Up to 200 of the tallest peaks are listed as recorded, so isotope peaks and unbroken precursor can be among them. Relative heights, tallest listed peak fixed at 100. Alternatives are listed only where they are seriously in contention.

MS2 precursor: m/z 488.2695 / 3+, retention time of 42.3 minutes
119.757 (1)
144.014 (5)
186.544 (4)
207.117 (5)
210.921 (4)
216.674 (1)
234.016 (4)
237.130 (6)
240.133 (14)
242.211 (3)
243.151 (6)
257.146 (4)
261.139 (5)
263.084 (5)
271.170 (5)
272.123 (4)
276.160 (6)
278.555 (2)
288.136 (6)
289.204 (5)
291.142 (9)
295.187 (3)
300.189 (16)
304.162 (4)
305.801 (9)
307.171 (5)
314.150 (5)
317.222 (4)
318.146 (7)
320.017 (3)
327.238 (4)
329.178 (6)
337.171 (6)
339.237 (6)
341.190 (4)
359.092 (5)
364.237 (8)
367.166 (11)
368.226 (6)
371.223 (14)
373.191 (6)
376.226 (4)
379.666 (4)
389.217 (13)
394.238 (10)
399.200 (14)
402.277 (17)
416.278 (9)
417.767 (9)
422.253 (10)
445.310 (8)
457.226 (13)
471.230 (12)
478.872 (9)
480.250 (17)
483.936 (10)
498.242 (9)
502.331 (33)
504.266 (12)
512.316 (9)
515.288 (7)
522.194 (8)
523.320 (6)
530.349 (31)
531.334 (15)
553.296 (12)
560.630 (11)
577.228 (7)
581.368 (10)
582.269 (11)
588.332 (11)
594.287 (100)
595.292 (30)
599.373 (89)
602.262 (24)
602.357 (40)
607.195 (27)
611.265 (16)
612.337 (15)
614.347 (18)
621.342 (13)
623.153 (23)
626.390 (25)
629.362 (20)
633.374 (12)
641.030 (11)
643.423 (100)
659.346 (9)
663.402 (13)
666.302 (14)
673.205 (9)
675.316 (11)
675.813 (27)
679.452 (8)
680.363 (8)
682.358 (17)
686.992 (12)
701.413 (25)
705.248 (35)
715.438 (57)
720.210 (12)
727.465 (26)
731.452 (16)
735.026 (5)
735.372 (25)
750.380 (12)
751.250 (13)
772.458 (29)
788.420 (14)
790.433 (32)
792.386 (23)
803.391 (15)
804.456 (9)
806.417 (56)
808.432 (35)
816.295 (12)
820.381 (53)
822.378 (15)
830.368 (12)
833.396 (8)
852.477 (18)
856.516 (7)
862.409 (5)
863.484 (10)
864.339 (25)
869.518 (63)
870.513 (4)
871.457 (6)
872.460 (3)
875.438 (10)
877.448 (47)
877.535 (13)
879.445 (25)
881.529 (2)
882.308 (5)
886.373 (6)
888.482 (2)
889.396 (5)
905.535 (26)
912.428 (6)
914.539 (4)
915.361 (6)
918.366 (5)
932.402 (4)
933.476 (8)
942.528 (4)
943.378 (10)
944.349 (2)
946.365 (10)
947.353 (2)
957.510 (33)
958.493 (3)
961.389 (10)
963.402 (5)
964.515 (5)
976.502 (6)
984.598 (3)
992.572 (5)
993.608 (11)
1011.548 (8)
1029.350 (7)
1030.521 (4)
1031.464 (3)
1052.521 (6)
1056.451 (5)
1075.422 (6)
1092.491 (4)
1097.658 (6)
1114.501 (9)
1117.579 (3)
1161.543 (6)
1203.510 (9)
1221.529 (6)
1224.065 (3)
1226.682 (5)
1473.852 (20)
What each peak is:
ion	m/z
y3 +KVR	402.277
y5 +IQ	643.423
y6 +E	772.458
y7 +P	869.518
y10 +EID	1226.682
b2 +HV	237.130
b4++ +EI	240.133
b5 +D	594.287
b7 +PE	820.381
b8 +I	933.476
y5-NH3	626.390
b6-H2O++	337.171
a7	792.386
int. VEID	457.226
b5 isotope	595.292
Candidate sequences:
#1 HVEIDPEIQKVR, 0.99
PTMs: none | Formula: C64H107N19O20 | Mass error: -5.0 ppm | Matched intensity: 21% | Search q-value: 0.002 | Species: Homo sapiens | Observed mass: 1461.787 Da | Cleavage: one end was not made by the enzyme | Order not fixed by the main ion series: H1-V2, E3-I4, K10-R12

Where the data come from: The sample material stems from Homo sapiens. Experimental condition: material: esophageal biopsy. Digest: trypsin. The experiment used timsTOF Pro 2 as its mass spectrometer.